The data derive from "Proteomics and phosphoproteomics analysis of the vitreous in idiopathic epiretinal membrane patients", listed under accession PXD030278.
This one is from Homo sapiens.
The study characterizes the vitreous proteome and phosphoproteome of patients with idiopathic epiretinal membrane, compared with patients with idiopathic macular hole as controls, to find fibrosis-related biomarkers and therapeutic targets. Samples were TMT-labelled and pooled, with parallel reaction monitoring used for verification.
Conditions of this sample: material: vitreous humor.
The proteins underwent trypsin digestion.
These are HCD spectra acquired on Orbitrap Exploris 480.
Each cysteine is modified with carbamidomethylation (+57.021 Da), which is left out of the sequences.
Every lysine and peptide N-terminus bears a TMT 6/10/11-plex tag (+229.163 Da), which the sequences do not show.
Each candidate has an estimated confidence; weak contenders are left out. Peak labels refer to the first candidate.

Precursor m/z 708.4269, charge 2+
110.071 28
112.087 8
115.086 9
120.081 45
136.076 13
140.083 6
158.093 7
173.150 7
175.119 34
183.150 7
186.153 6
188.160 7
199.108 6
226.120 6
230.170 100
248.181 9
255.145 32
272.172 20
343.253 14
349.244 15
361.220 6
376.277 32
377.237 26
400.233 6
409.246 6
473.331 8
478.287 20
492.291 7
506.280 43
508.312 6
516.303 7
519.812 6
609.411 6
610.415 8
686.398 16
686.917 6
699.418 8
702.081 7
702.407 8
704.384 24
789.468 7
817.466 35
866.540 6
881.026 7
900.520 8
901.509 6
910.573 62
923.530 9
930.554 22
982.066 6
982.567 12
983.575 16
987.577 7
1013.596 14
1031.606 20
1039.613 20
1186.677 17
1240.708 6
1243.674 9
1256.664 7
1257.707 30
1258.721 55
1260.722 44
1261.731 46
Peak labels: [(175.119, "y1 +R"), (272.172, "y2 +P"), (910.573, "y8"), (1039.613, "y9 +Q(+0.98)"), (377.237, "b1 +F"), (506.280, "b2 +Q(+0.98)"), (704.384, "b4 +PT"), (817.466, "b5 +L"), (930.554, "b6 +L"), (1031.606, "b7 +T"), (158.093, "y1-NH3"), (255.145, "y2-NH3"), (1013.596, "b7-H2O"), (349.244, "a1"), (478.287, "a2"), (789.468, "a5"), (699.418, "prec-H2O++"), (199.108, "internal PT"), (112.087, "imm. R-NH3"), (120.081, "imm. F"), (230.170, "cleaved tag")]
Candidates, best first: {"FQ(+0.98)PTLLTLPR": "99%"}
PTMs: deamidation on Q2
Calculated monoisotopic mass: 1414.8387 Da
Error: +0.4 ppm
Cleavages seen: 8 of 9
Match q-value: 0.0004
From protein: Plasma protease C1 inhibitor (SERPING1, P05155)
Position in protein: 391-400
Organism: Homo sapiens
Stretches of unproven order: P3-T4